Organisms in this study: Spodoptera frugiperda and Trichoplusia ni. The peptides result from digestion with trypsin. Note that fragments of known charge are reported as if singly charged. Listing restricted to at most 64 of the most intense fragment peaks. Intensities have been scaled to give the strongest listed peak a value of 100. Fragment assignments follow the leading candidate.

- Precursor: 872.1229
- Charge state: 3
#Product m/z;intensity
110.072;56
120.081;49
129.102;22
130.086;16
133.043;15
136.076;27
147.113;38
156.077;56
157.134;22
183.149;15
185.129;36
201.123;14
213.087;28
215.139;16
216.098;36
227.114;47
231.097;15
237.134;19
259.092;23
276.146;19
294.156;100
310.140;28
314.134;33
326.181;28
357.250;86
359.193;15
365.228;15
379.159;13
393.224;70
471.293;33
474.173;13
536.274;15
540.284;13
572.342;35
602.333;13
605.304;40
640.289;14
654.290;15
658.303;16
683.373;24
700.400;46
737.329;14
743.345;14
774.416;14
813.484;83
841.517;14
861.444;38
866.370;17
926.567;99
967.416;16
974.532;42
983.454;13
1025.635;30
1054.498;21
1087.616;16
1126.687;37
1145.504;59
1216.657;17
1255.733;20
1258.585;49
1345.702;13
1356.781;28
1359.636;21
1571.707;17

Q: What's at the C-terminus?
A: K, that is, lysine.

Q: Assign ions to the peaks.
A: 147.113 -> y1 +K; 357.250 -> y3 +PL; 471.293 -> y4 +N; 572.342 -> y5 +T; 700.400 -> y6 +Q; 813.484 -> y7 +I; 926.567 -> y8 +L; 1025.635 -> y9 +V; 1126.687 -> y10 +T; 1255.733 -> y11 +E; 1356.781 -> y12 +T; 294.156 -> b3 +GVH; 393.224 -> b4 +V; 605.304 -> b6 +PD; 1145.504 -> b11; 1258.585 -> b12 +L; 1359.636 -> b13 +T; 130.086 -> y1-NH3; 683.373 -> y6-NH3; 276.146 -> b3-H2O; 1571.707 -> b15-H2O; 129.102 -> a2; 365.228 -> a4; 157.134 -> internal-AL-CO; 185.129 -> internal-AL; 201.123 -> internal-TV; 213.087 -> internal-PD; 215.139 -> internal-LT; 216.098 -> internal-TN; 231.097 -> internal-TE; 237.134 -> internal-VH; 310.140 -> internal-PDP; 654.290 -> internal-PPDC(+57.02)AL; 110.072 -> immonium H; 133.043 -> immonium C(cam)

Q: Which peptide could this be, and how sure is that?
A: GVHVPDPPDC(+57.02)ALTETVLIQTNPLK
Assignment confidence: confident
Close rivals: nothing close

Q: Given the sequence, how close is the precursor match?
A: -0.1 ppm, based on a calculated m/z of 872.1230.

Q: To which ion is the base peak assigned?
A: The peak at m/z 294.156 is assigned to b3, which represents the first 3 residues (GVH), charge 1+.